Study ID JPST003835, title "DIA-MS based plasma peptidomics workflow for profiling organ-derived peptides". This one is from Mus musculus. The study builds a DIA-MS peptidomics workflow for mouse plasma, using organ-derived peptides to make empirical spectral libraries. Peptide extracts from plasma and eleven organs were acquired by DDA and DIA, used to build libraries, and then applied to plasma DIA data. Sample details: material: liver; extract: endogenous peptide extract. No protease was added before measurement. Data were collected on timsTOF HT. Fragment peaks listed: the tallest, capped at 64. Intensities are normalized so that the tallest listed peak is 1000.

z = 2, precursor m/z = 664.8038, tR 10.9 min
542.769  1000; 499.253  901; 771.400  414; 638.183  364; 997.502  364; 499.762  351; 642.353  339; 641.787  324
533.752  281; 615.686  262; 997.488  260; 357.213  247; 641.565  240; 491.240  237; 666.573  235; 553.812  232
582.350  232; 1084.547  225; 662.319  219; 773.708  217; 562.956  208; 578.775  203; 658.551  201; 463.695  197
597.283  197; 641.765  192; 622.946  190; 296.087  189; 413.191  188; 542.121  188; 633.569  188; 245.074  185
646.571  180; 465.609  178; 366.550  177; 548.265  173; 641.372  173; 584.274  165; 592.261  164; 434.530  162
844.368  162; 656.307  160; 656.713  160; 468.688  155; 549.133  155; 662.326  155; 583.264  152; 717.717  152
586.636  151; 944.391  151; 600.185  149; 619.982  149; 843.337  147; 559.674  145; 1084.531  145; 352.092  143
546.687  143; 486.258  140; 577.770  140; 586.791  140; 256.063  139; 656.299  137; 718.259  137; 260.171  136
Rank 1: EDSPEEREPLQ
Conf.: confident, 99%
Modifications: none
Elemental formula: C54H85N15O24
Calculated mass: 1327.5892 Da
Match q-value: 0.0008
Ion assignments: {"542.769": "y9 2+", "499.253": "y8 2+", "771.400": "y6", "642.353": "y5", "533.752": "y9-H2O 2+", "997.488": "y8", "357.213": "y3", "245.074": "b2", "583.264": "b10-NH3 2+", "843.337": "b7", "1084.531": "y9", "486.258": "y4", "656.299": "p-NH3 2+"}